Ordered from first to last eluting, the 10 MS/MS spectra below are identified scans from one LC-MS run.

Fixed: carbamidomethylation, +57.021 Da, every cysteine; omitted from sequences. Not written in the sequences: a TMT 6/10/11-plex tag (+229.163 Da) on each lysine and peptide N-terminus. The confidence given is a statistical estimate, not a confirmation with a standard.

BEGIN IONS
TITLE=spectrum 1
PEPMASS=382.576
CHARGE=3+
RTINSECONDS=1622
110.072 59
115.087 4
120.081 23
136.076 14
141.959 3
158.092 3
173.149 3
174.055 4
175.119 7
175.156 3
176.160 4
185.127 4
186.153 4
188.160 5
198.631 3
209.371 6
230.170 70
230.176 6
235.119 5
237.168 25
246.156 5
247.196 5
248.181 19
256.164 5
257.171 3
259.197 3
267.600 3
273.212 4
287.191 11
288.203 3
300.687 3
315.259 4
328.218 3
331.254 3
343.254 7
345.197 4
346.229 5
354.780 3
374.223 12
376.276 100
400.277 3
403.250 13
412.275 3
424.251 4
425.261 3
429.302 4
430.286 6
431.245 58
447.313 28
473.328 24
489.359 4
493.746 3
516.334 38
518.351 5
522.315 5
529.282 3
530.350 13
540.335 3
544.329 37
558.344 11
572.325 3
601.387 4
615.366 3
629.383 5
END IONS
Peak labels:
  376.276 y1
  473.328 y2
  237.168 y2^2
  530.350 y3
  601.387 y4
  287.191 b1
  374.223 b2
  431.245 b3
  544.329 b4
  615.366 b5
  259.197 a1
  346.229 a2
  403.250 a3
  516.334 a4
  185.127 internal LA
  230.170 tag ion
Peptide matches:
- GSGLAGPK with an M+1 precursor (confidence 99%)

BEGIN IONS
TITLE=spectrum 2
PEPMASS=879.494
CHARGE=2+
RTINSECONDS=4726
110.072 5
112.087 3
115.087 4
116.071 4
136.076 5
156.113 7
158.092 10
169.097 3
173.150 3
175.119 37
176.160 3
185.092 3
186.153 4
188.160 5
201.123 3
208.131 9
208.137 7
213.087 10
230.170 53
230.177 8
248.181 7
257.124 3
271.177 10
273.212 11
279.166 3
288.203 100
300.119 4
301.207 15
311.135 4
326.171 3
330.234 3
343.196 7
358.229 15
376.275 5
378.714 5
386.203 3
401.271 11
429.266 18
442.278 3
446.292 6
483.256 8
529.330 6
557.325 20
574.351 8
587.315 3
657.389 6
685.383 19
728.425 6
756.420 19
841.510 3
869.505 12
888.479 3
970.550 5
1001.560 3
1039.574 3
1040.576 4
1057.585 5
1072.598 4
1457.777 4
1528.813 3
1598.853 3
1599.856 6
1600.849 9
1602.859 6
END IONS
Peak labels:
  175.119 y1
  288.203 y2
  587.315 y5
  888.479 y8
  1001.560 y9
  1072.598 y10
  301.207 b1
  358.229 b2
  429.266 b3
  557.325 b4
  685.383 b5
  756.420 b6
  869.505 b7
  970.550 b8
  1057.585 b9
  158.092 y1-NH3
  271.177 y2-NH3
  386.203 y3-NH3
  483.256 y4-NH3
  1039.574 b9-H2O
  273.212 a1
  330.234 a2
  401.271 a3
  529.330 a4
  657.389 a5
  728.425 a6
  841.510 a7
  185.092 internal SP
  201.123 internal SL
  213.087 internal PD
  257.124 internal QQ
  300.119 internal SPD
  326.171 internal PDL
  112.087 imm(R-NH3)
  230.170 tag ion
  1040.576 b9-H2O isotope
Peptide matches:
- AGAQQALTSLSPDLR with an M+1 precursor (confidence 99%)

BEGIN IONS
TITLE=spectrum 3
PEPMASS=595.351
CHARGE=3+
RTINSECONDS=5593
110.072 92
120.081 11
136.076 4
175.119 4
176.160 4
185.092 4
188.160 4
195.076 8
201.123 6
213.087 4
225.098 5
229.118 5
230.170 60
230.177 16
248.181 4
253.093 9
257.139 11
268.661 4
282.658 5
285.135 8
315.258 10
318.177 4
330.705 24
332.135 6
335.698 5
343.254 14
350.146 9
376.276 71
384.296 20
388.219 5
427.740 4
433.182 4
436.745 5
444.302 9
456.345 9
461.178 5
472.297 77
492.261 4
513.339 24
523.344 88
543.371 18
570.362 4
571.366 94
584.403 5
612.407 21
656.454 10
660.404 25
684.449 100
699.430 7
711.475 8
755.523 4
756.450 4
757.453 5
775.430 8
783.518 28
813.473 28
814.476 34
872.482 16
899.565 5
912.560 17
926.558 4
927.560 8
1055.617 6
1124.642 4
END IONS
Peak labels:
  376.276 y1
  523.344 y2
  660.404 y3
  330.705 y3^2
  775.430 y4
  388.219 y4^2
  872.482 y5
  436.745 y5^2
  343.254 b1
  472.297 b2
  571.366 b3
  684.449 b4
  783.518 b5
  912.560 b6
  1124.642 b8
  427.740 y5-H2O^2
  492.261 y6-H2O^2
  315.258 a1
  444.302 a2
  543.371 a3
  656.454 a4
  755.523 a5
  185.092 internal PD-CO
  201.123 internal Q[Deamidated]V-CO
  213.087 internal PD
  225.098 internal DH-CO
  229.118 internal Q[Deamidated]V
  253.093 internal DH
  257.139 internal HF-CO
  285.135 internal HF
  350.146 internal PDH
  110.072 imm(H)
  120.081 imm(F)
  230.170 tag ion
Peptide matches:
- IQ[Deamidated]VLVEPDHFK (confidence 99%)

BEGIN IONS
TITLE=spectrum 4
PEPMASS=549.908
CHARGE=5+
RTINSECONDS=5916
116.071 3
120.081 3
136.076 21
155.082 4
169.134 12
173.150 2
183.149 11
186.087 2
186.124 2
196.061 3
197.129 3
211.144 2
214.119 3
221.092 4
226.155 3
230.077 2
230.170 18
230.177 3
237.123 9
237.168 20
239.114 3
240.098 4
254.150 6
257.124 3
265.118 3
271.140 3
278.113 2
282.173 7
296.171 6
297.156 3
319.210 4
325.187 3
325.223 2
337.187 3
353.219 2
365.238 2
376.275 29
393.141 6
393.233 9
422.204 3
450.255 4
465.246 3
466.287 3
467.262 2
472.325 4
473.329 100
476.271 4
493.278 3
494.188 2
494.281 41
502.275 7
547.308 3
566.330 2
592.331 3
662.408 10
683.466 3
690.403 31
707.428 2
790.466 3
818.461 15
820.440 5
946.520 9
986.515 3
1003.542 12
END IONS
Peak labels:
  376.275 y1
  473.329 y2
  237.168 y2^2
  683.466 y4
  393.233 b1
  494.281 b2
  690.403 b4
  818.461 b5
  946.520 b6
  1003.542 b7
  476.271 b2-H2O
  986.515 b7-NH3
  365.238 a1
  466.287 a2
  662.408 a4
  790.466 a5
  155.082 internal GP
  169.134 internal PV-CO
  183.149 internal PI-CO
  186.087 internal QG
  186.124 internal VN-CO
  197.129 internal PV
  211.144 internal PI
  214.119 internal VN
  221.092 internal YG
  230.077 internal GGD
  237.123 internal TY-CO
  254.150 internal GPV
  257.124 internal QQ
  265.118 internal TY
  271.140 internal GVN
  278.113 internal YGG
  325.187 internal PVQ
  353.219 internal PVGV
  393.141 internal YGGD
  467.262 internal PVGVN
  566.330 internal PVGVNV
  136.076 imm(Y)
  230.170 tag ion
Peptide matches:
- YTPVQQGPVGVNVTYGGDPIPK with an M+1 precursor (confidence 90%)

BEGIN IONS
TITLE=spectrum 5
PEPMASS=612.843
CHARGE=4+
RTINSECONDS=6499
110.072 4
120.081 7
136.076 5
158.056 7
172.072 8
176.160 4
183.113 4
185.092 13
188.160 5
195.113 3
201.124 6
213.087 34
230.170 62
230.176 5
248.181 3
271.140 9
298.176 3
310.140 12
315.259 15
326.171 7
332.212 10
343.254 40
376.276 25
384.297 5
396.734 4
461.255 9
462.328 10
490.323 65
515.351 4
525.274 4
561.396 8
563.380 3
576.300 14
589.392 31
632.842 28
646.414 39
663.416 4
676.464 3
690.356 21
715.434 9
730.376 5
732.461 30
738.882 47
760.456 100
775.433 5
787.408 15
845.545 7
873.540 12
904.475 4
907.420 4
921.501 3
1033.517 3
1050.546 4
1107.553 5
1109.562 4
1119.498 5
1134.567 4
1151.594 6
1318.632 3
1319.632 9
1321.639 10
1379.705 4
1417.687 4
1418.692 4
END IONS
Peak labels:
  376.276 y1
  663.416 y3
  332.212 y3^2
  396.734 y4^2
  921.501 y5
  461.255 y5^2
  1050.546 y6
  1151.594 y7
  576.300 y7^2
  632.842 y8^2
  1379.705 y9
  690.356 y9^2
  738.882 y10^2
  787.408 y11^2
  525.274 y11^3
  343.254 b1
  490.323 b2
  589.392 b3
  646.414 b4
  760.456 b5
  873.540 b6
  515.351 y2-NH3
  775.433 y4-NH3
  904.475 y5-NH3
  1033.517 y6-NH3
  1134.567 y7-NH3
  315.259 a1
  462.328 a2
  561.396 a3
  732.461 a5
  845.545 a6
  172.072 internal GN
  185.092 internal PD-CO
  195.113 internal PP
  213.087 internal PD
  271.140 internal VGN
  310.140 internal PPD
  326.171 internal PDI
  120.081 imm(F)
  230.170 tag ion
Peptide matches:
- LFVGNLPPDITEEEMRK with an M+2 precursor (confidence 99%)

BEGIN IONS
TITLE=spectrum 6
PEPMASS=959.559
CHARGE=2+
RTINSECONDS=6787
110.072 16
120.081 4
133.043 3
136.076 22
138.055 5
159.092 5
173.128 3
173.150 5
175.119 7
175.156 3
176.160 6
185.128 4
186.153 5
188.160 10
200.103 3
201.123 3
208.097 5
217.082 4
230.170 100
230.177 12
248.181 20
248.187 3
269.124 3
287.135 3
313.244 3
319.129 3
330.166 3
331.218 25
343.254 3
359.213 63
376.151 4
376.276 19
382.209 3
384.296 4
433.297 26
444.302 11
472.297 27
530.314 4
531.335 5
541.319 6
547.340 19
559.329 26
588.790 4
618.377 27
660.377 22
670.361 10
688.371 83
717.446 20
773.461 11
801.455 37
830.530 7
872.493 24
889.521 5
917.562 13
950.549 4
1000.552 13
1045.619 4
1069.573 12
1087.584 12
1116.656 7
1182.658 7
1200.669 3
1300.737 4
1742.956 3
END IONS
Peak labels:
  376.276 y1
  433.297 y2
  547.340 y3
  618.377 y4
  717.446 y5
  830.530 y6
  917.562 y7
  1045.619 y8
  1116.656 y9
  359.213 b1
  472.297 b2
  559.329 b3
  688.371 b4
  801.455 b5
  872.493 b6
  1000.552 b7
  1087.584 b8
  1200.669 b9
  530.314 y3-NH3
  541.319 b3-H2O
  670.361 b4-H2O
  1069.573 b8-H2O
  1182.658 b9-H2O
  331.218 a1
  444.302 a2
  531.335 a3
  660.377 a4
  773.461 a5
  950.549 prec-NH3^2
  173.128 internal LS-CO
  185.128 internal IA
  200.103 internal AQ
  201.123 internal LS
  217.082 internal SE
  269.124 internal AQS-H2O
  287.135 internal AQS
  330.166 internal LSE
  230.170 tag ion
Peptide matches:
- ELSEIAQSIVANGK with an M+1 precursor (confidence 99%)

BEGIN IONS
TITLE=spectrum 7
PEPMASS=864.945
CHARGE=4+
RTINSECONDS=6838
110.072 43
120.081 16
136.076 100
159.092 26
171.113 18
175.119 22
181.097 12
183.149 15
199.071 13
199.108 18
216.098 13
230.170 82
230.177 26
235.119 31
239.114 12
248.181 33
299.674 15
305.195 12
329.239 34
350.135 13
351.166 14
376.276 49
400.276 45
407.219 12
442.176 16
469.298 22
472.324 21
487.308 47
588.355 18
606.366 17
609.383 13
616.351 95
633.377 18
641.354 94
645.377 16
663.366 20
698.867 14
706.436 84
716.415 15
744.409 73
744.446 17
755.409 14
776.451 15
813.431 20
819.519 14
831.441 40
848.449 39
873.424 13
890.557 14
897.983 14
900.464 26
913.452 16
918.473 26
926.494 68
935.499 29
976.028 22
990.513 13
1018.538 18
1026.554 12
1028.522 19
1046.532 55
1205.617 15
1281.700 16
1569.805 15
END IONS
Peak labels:
  376.276 y1
  606.366 y3
  1281.700 y9
  641.354 y9^2
  698.867 y10^2
  755.409 y11^2
  848.449 y12^2
  897.983 y13^2
  926.494 y14^2
  976.028 y15^2
  1026.554 y16^2
  1205.617 y19^2
  329.239 b1
  400.276 b2
  487.308 b3
  616.351 b4
  744.409 b5
  831.441 b6
  918.473 b7
  1046.532 b8
  588.355 y3-H2O
  469.298 b3-H2O
  813.431 b6-H2O
  900.464 b7-H2O
  1028.522 b8-H2O
  716.415 a5
  1018.538 a8
  171.113 internal PT-CO
  181.097 internal PT-H2O
  199.108 internal PT
  216.098 internal QS
  120.081 imm(F)
  159.092 imm(W)
  230.170 tag ion
Peptide matches:
- VASEQSSQPTCTVGVWIDVGSRFETEK with an M+1 precursor (confidence 99%)

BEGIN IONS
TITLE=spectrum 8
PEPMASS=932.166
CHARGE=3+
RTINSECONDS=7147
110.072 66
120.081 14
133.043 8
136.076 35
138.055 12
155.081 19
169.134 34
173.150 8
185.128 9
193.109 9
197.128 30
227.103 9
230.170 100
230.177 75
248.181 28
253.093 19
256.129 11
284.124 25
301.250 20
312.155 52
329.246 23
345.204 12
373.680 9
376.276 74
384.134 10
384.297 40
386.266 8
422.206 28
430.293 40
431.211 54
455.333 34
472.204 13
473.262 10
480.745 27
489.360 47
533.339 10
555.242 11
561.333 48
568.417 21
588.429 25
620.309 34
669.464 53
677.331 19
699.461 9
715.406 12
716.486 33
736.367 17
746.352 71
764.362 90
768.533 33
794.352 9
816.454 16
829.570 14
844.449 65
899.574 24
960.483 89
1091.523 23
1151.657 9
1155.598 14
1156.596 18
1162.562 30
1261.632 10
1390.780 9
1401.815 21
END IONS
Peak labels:
  376.276 y1
  489.360 y2
  588.429 y3
  716.486 y4
  829.570 y5
  1401.815 y11
  620.309 b4
  677.331 b5
  764.362 b6
  960.483 b8
  1091.523 b9
  1162.562 b10
  1261.632 b11
  699.461 y4-NH3
  746.352 b6-H2O
  736.367 a6
  256.129 internal PGT
  431.211 internal TDTI
  472.204 internal PGTTD
  230.170 tag ion
Peptide matches:
- STSDGSPVMAVMPGTTDTIQVLK with an M+1 precursor (confidence 99%)

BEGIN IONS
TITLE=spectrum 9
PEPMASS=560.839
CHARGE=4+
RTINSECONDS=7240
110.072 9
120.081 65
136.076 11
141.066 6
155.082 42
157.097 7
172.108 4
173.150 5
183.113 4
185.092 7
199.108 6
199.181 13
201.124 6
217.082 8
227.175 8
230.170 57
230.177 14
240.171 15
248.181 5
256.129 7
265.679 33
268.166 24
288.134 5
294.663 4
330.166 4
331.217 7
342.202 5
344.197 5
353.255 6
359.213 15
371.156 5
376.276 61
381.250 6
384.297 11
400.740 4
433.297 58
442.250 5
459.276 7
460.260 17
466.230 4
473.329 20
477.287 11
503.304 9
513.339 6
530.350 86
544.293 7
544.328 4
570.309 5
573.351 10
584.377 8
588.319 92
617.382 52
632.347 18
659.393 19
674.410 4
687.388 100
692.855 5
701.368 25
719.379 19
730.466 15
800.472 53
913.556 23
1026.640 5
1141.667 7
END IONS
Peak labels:
  376.276 y1
  433.297 y2
  530.350 y3
  265.679 y3^2
  617.382 y4
  730.466 y5
  359.213 b1
  460.260 b2
  588.319 b3
  687.388 b4
  800.472 b5
  913.556 b6
  1026.640 b7
  1141.667 b8
  442.250 b2-H2O
  570.309 b3-H2O
  331.217 a1
  659.393 a4
  155.082 internal PG
  157.097 internal SP-CO
  183.113 internal IS-H2O
  185.092 internal SP
  199.108 internal TP
  199.181 internal IL-CO
  201.124 internal IS
  217.082 internal DT
  227.175 internal IL
  256.129 internal TPG
  268.166 internal PGI
  330.166 internal LDT
  342.202 internal LLD
  371.156 internal DTPG
  381.250 internal PGII
  230.170 tag ion
Peptide matches:
- ETQVILLDTPGIISPGK with an M+1 precursor (confidence 99%)

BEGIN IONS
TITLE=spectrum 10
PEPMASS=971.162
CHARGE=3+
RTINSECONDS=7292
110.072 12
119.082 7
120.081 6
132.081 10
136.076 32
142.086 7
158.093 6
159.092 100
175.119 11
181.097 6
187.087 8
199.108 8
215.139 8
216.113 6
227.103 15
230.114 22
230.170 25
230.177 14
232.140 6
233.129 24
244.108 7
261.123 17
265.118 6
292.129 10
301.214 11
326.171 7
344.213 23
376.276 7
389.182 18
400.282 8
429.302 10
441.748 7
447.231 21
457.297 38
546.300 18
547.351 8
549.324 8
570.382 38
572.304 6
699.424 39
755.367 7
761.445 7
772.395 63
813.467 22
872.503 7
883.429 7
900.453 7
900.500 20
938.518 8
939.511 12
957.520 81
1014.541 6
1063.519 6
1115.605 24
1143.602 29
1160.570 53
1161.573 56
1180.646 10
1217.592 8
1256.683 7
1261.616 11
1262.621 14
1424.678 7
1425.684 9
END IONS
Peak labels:
  175.119 y1
  232.140 y2
  447.231 y4
  546.300 y5
  772.395 y7
  900.453 y8
  1063.519 y9
  1160.570 y10
  1261.616 y11
  1424.678 y12
  344.213 b1
  457.297 b2
  570.382 b3
  699.424 b4
  813.467 b5
  900.500 b6
  957.520 b7
  1143.602 b8
  1256.683 b9
  158.093 y1-NH3
  755.367 y7-NH3
  883.429 y8-NH3
  939.511 b7-H2O
  429.302 a2
  872.503 a6
  1115.605 a8
  181.097 internal TP-H2O
  199.108 internal TP
  215.139 internal IT
  216.113 internal GW-CO
  227.103 internal PE
  230.114 internal TQ
  233.129 internal PY-CO
  244.108 internal GW
  261.123 internal PY
  265.118 internal YT
  292.129 internal QY
  326.171 internal PEV
  389.182 internal PYQ
  136.076 imm(Y)
  159.092 imm(W)
  230.170 tag ion
  1161.573 y10 isotope
  1262.621 y11 isotope
  1425.684 y12 isotope
Peptide matches:
- NLLENSGWITQYTPYQPEVSQGR with an M+2 precursor (confidence 99%)

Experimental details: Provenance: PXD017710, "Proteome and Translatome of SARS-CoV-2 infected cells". Sample: Homo sapiens. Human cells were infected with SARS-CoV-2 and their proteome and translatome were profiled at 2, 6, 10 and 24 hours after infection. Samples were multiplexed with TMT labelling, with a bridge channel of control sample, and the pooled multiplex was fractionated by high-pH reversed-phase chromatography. The enzyme used for digestion was trypsin. Acquisition: HCD on Q Exactive HF.